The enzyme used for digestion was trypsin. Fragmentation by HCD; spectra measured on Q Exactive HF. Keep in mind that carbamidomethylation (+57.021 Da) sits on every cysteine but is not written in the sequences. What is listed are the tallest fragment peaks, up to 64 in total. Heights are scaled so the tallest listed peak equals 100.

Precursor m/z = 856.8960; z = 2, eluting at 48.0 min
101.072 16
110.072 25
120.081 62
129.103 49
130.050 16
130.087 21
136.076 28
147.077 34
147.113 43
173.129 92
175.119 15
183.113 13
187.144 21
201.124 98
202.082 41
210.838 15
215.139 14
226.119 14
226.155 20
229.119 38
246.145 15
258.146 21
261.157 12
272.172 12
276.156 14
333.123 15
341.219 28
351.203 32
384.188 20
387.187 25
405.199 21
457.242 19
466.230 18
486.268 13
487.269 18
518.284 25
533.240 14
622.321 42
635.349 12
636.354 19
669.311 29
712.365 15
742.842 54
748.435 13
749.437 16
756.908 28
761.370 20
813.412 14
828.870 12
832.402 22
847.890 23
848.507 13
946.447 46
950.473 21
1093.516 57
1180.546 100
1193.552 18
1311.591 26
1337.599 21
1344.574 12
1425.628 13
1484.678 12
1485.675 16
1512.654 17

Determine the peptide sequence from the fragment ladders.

Precursor (2+) at m/z 856.8960: neutral mass 1711.777 Da.

y ladder (C-terminus first), start = water + proton (19.018):
y1 147.113: +128.095 = K
y2 276.156: +129.043 = E
y3 405.199: +129.043 = E
y4 518.284: +113.085 = L/I
y6 761.370: +243.086 = tentatively D + Q, or E + N, or G + W, order unknown
y7 832.402: +71.032 = A
y8 946.447: +114.045 = N
y9 1093.516: +147.069 = F
y10 1180.546: +87.030 = S
y11 1311.591: +131.045 = M
y12 1425.628: +114.037 = N
y13 1512.654: +87.026 = S
Interval from the last y ion to the full peptide (MH+): 200.13 = tentatively L/I + S, or T + V, order unknown

Take a proton (1.007) as the start and read the b series from the N-terminus:
b2 201.124: +200.117 = tentatively L/I + S, or T + V, order unknown
b? 533.240: +332.116 = unidentified residues

Together the steps give [200.117]SNMSFNA[243.086]LEEK, with each open stretch written as its mass. Leu and Ile weigh the same, so both are written L.

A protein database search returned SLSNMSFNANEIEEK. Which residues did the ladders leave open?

Gap 200.117 -> SL (200.116)
Gap 243.086 -> NE (243.086)
Calculated mass 1711.772 Da; observed 1711.777 Da.

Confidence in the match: 0.99
Interpreted peaks: 120.08: immonium F | 129.10: y1-18 | 130.09: y1-17 | 147.11: y1 | 173.13: a2 | 183.11: b2-18 | 201.12: b2 | 202.08: internal-SN | 258.15: y2-18 | 276.16: y2 | 333.12: internal-SNM | 384.19: b4-18 | 387.19: y3-18 | 405.20: y3 | 518.28: y4 | 533.24: b5 | 761.37: y6 | 832.40: y7 | 847.89: precursor-18(2+) | 946.45: y8 | 1093.52: y9 | 1180.55: y10 | 1311.59: y11 | 1425.63: y12 | 1512.65: y13